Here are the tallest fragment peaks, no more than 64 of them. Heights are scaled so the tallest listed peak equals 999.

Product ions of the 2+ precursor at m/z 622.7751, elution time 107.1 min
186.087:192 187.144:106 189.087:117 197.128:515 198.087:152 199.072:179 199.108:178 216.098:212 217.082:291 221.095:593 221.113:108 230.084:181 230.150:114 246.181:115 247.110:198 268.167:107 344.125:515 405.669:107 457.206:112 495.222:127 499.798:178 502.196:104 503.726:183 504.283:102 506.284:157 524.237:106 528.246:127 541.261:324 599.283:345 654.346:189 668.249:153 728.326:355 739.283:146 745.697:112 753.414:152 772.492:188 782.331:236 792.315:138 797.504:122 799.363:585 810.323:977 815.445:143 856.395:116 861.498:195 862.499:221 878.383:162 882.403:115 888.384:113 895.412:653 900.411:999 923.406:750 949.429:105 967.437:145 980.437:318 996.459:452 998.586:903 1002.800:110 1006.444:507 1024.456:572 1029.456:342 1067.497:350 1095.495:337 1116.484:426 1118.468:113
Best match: GASETAEAAITAM, carrying a sodium ion in place of a proton (+21.982 Da) at an undetermined site, probability 90%
Organism: Chlorobaculum tepidum | Neutral mass: 1243.536 Da
Ion assignments: y9 900.411, b9 810.323, b10 923.406, a10 895.412, y2 221.095, y8 799.363, b11 1024.456, b11-H2O 1006.444, a11 996.459, y11 1116.484, y7 728.326, a12 1067.497, y10 1029.456, b12 1095.495, int. SE 217.082, a9 782.331, b3 216.098, int. SE-H2O 199.072, b7 668.249, b3-H2O 198.087, b8 739.283, b9-H2O 792.315, int. SE-CO 189.087, y9-H2O 882.403

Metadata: The sample was sourced from Chlorobaculum tepidum TLS. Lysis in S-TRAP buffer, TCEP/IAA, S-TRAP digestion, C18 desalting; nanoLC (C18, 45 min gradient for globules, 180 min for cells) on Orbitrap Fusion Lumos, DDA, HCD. Sample conditions: material: whole cell lysate; time: 40 hours post incubation. Proteins were proteolysed with trypsin. Fragmented using HCD.